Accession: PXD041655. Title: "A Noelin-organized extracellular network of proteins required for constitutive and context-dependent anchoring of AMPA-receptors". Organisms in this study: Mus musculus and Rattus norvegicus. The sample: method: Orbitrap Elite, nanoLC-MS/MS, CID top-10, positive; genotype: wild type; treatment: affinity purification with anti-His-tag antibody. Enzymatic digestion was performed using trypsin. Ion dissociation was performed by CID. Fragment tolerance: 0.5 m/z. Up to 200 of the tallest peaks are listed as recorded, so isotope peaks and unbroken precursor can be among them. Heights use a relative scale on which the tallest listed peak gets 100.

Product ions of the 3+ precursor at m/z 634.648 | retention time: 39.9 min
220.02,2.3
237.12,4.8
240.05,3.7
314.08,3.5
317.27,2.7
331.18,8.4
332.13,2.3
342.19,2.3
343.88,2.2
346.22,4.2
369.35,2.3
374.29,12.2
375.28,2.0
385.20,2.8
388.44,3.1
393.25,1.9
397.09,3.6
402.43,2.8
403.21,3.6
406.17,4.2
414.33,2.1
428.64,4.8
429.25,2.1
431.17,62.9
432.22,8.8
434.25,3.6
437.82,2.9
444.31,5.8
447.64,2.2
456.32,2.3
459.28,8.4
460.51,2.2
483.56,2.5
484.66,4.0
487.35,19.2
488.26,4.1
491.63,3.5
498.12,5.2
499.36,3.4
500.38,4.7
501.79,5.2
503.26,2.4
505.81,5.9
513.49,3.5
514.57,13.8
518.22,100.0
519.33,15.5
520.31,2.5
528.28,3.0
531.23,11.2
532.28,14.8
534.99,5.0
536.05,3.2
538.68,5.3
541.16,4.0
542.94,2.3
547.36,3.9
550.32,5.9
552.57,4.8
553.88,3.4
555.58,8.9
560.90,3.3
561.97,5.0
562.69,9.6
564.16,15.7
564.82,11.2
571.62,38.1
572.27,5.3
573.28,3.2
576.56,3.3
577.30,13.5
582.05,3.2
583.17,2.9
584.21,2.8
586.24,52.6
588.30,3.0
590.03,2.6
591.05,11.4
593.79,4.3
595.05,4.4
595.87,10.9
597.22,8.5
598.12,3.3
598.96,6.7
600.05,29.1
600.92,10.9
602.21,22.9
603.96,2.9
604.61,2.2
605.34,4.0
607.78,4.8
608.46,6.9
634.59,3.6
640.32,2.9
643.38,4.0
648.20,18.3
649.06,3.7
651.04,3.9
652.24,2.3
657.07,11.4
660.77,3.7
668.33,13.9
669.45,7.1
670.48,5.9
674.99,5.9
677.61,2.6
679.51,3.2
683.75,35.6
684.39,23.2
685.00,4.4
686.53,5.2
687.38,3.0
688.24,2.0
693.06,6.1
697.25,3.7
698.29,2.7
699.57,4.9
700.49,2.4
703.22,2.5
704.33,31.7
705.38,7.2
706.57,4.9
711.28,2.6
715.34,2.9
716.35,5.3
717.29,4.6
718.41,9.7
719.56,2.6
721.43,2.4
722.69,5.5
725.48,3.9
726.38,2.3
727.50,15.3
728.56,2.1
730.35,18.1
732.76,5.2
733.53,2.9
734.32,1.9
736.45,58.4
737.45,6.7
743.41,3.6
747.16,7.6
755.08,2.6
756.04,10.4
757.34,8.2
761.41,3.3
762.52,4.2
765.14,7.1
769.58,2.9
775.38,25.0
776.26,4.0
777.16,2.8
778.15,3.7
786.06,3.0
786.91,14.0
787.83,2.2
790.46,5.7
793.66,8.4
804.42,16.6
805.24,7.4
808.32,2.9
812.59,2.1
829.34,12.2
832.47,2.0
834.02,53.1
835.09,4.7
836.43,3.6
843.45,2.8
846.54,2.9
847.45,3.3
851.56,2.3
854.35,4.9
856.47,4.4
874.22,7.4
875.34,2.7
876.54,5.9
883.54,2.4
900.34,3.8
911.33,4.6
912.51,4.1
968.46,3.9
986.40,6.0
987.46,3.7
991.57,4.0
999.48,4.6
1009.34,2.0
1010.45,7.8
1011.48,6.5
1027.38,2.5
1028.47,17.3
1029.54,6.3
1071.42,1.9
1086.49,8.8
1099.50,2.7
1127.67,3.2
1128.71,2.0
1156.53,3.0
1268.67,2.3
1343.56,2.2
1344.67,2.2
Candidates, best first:
- EAMAKPDEGVVASVSGGAAR 99%
Observed mass: 1900.922 Da
Peak assignments: 518.22 y6; 431.17 y5; 736.45 b15^2; 683.75 b14-H2O^2; 704.33 y8; 600.05 b12^2; 775.38 y9; 487.35 y11^2; 1028.47 b10; 564.16 b11^2; 519.33 y6+i; 727.50 b15-H2O^2; 514.57 b10^2; 829.34 b18^2; 374.29 y4; 531.23 b5; 756.04 b16-H2O^2; 432.22 y5+i; 793.66 b17^2; 757.34 y9-H2O; 705.38 y8+i; 1029.54 b10+i; 776.26 y9+i; 403.21 b4; 375.28 y4+i